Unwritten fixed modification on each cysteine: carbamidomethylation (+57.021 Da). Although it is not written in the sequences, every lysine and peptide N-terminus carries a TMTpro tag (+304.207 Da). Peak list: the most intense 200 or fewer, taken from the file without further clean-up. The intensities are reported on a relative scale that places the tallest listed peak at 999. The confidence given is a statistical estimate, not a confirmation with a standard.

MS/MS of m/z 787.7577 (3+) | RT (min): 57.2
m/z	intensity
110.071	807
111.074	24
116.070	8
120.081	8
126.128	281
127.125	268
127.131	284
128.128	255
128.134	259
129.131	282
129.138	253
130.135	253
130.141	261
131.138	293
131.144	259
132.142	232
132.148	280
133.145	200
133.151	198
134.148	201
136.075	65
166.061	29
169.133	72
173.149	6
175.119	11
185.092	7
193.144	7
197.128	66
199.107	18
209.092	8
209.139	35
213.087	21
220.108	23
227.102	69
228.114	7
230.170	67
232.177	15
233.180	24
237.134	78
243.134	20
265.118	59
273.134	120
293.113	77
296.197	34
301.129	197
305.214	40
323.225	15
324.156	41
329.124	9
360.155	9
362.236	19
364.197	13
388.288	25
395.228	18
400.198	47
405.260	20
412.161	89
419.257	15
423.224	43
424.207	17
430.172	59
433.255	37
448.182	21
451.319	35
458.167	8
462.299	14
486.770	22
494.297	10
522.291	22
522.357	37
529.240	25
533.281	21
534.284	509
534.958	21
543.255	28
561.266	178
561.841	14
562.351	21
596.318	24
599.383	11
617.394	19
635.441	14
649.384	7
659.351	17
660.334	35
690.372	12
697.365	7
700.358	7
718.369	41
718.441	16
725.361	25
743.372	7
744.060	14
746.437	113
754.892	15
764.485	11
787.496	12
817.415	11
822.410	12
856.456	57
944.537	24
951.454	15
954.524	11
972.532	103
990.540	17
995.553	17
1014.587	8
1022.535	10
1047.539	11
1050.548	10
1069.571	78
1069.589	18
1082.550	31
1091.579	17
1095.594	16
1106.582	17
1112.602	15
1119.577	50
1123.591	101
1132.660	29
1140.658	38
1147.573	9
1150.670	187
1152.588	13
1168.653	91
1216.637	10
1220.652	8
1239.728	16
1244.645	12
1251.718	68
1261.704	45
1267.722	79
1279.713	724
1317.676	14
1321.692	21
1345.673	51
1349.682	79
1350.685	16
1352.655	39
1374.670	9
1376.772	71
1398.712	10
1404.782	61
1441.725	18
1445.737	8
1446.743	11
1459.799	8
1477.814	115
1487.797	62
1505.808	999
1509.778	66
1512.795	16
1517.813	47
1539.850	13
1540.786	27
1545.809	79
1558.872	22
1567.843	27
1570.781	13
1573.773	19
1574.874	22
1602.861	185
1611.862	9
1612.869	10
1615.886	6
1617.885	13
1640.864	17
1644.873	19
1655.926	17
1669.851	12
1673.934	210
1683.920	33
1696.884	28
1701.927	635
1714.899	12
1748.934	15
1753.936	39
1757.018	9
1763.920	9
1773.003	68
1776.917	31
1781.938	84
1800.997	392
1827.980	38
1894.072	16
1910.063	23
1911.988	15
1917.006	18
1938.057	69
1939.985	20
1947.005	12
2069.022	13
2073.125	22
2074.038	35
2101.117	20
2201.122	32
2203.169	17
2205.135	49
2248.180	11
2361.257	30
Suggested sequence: GGDPSKEPEPVVHYEI
Match confidence: near certain
Calculated mass: 2360.2509 Da
Precursor mass error: +0.1 ppm
Bonds covered: 13 of 15
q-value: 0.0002
Neutral mass: 2360.251 Da
Peak assignments:
| m/z | ion |
|---|---|
| 1505.81 | b9 |
| 110.07 | H immonium |
| 1279.71 | b7 |
| 1701.93 | b11 |
| 534.28 | b3 |
| 1801.00 | b12 |
| 131.14 | reporter ion |
| 127.13 | reporter ion |
| 129.13 | reporter ion |
| 126.13 | reporter ion |
| 132.15 | reporter ion |
| 127.13 | reporter ion |
| 130.14 | reporter ion |
| 131.14 | reporter ion |
| 128.13 | reporter ion |
| 128.13 | reporter ion |
| 130.14 | reporter ion |
| 129.14 | reporter ion |
| 132.14 | reporter ion |
| 1673.93 | a11 |
| 134.15 | reporter ion |
| 133.15 | reporter ion |
| 133.15 | reporter ion |
| 301.13 | internal HY |
| 1150.67 | b6 |
| 1602.86 | b10 |
| 561.27 | y4 |
| 273.13 | internal HY-CO |
| 1477.81 | a9 |
| 746.44 | internal PSKE |
| 972.53 | internal PSKEPE |
| 412.16 | internal HYE-H2O |
| 237.13 | internal VH |
| 293.11 | internal YE |
| 169.13 | internal PV-CO |
| 1376.77 | b8 |
| 1938.06 | b13 |
| 227.10 | internal EP |
| 1773.00 | a12 |
| 1251.72 | a7 |
| 197.13 | internal PV |
| 136.08 | Y immonium |
| 1487.80 | b9-H2O |
| 430.17 | internal HYE |
| 265.12 | internal YE-CO |
| 856.46 | y7 |
| 400.20 | internal VHY |
| 1261.70 | b7-H2O |
| 423.22 | internal PEPV |
| 324.16 | internal PEP |
| 718.37 | b5 |
| 305.21 | tag ion |
| 1827.98 | y13 |
| 433.26 | internal PVVH |
| 660.33 | y5 |
| 209.14 | internal VH-CO |
| 296.20 | internal PVV |
| 1683.92 | b11-H2O |
| 1082.55 | y9 |
| 2361.26 | prec |
| 1132.66 | b6-H2O |
| 543.26 | y4-H2O |
| 725.36 | internal PVVHYE |
| 529.24 | internal VHYE |
| 596.32 | internal PVVHY |
| 111.07 | H immonium isotope |
| 1910.06 | a13 |
| 522.29 | internal PEPVV |
| 2073.13 | a14 |
| 1574.87 | a10 |
| 213.09 | internal DP |
| 562.35 | internal KE |
| 2101.12 | b14 |
| 243.13 | y2-H2O |
| 617.39 | internal PSK |
| 362.24 | b1 |
| 199.11 | internal EP-CO |
| 659.35 | internal PEPVVH |
| 424.21 | y3 |
| 1106.58 | b15-H2O 2+ |
| 419.26 | b2 |
| 690.37 | a5 |
| 599.38 | internal PSK-H2O |
| 209.09 | internal EP-H2O |
| 185.09 | internal PS |
| 700.36 | b5-H2O |
| 649.38 | internal SKE |

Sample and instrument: Source organism: Rattus norvegicus. Hippocampus homogenized in 8 M urea/HEPES by sonication, reduced with TCEP, alkylated with iodoacetamide, trypsin digested; TMTpro labelled, fractionated, phosphopeptides enriched for phospho runs; analysed on Q Exactive HF. Experimental condition: material: hippocampus; time: young adult (8 weeks old at start); tmt mix: ethanol gavage and water gavage rats; fraction: 16. enzyme=trypsin. The instrument used was Q Exactive HF.